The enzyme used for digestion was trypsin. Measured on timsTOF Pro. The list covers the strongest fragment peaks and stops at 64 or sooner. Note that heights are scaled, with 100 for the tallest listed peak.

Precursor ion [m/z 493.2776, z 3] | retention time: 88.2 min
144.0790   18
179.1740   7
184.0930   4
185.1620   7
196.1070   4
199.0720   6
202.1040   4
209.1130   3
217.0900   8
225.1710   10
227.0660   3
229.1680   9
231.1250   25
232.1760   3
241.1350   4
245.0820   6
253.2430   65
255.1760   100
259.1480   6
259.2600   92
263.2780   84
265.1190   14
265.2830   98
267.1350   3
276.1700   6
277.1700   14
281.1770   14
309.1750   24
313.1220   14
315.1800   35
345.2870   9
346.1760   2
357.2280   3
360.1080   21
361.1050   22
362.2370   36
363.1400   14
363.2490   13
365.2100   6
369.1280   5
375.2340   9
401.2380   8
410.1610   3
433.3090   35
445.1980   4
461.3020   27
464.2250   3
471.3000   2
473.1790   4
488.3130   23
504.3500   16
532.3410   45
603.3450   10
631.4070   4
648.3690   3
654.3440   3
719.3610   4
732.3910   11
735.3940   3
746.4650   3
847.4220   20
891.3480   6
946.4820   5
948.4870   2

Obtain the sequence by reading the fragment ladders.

The precursor ion at m/z 493.2776 carries charge 3+, so its neutral mass is 1476.811 Da.

For the y series, read from the C-terminus and start from water plus a proton (19.018):
y2 276.1700: +257.1522 = possibly R + T (order not shown)
y3 375.2340: +99.0640 = V
y4 488.3130: +113.0790 = L/I
y5 603.3450: +115.0320 = D
y6 732.3910: +129.0460 = E
y7 847.4220: +115.0310 = D
y8 946.4820: +99.0600 = V
Spacing between the final y ion and MH+: 531.34 = possibly A + R, or L/I + N, or Q + V, after taking off the terminal +304.21 (order not shown)

b ladder as read from the N-terminus, with a proton (1.007) as the base:
b1 362.2370: +361.2297 = G with the terminal +304.21
b2 461.3020: +99.0650 = V
b3 532.3410: +71.0390 = A
b4 631.4070: +99.0660 = V

Combined: [TMTpro]-GVAVDEDLV[257.1522 Da]. These steps give only the mass of each gap. Mass does not tell L from I, so L stands for either.

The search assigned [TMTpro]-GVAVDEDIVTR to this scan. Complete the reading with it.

Gap 257.1522 -> TR (257.149)
Peptide mass: 1476.811 Da (calculated).

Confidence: 0.99
Fragment annotation: 532.3410 -> b3; 362.2370 -> b1; 433.3090 -> a2; 461.3020 -> b2; 488.3130 -> y4; 847.4220 -> y7; 504.3500 -> a3; 732.3910 -> y6; 603.3450 -> y5; 375.2340 -> y3; 276.1700 -> y2; 946.4820 -> y8; 631.4070 -> b4; 357.2280 -> y3-H2O; 471.3000 -> y4-NH3